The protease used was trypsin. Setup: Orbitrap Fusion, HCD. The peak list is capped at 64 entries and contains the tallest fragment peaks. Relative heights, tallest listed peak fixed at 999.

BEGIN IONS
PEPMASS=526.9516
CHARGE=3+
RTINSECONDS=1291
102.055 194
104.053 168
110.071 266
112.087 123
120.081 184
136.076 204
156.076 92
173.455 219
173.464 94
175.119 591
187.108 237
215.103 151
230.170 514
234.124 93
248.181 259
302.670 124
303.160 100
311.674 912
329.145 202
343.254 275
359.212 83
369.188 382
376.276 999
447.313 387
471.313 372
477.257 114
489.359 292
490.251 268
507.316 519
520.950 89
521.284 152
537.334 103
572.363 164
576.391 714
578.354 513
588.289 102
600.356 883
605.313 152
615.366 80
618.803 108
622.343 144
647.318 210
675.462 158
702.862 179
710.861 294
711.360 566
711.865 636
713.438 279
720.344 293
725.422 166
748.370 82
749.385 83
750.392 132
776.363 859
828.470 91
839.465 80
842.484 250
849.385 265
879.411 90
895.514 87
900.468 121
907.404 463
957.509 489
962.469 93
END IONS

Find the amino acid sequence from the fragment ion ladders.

The precursor is at m/z 526.9516, its charge is 3+, and its neutral mass is 1577.833 Da.

b series read N-terminus first; origin at a proton (1.007):
b1 343.254: +342.247 = L/I with the terminal +229.16
b2 471.313: +128.059 = Q
b3 600.356: +129.043 = E
b4 713.438: +113.082 = L/I
b5 842.484: +129.046 = E
b6 957.509: +115.025 = D
From: last b ion; to: whole peptide (MH+ - H2O); difference: 603.32 = a stretch of undetermined residues

From these steps alone: [TMT6plex]-LQELED[603.32]. Leu and Ile weigh the same, so both are written L.

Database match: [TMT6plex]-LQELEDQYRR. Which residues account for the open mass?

QYRR accounts for the 603.32 gap (calc. 603.324).
Whole peptide: calculated 1577.836 Da, measured 1577.833.

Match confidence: 99%
Fragment matches: 102.06: imm. E | 112.09: imm. R-NH3 | 136.08: imm. Y | 175.12: y1 | 230.17: whole tag | 303.16: y4-NH3^2 | 311.67: y4^2 | 343.25: b1 | 369.19: y5^2 | 471.31: b2 | 477.26: y3-NH3 | 490.25: y7^2 | 520.95: parent-H2O^3 | 521.28: parent-H2O^3 M+1 | 572.36: a3 | 600.36: b3 | 605.31: y4-NH3 | 618.80: y9^2 | 622.34: y4 | 713.44: b4 | 720.34: y5-NH3 | 842.48: b5 | 849.39: y6-NH3 | 957.51: b6 | 962.47: y7-NH3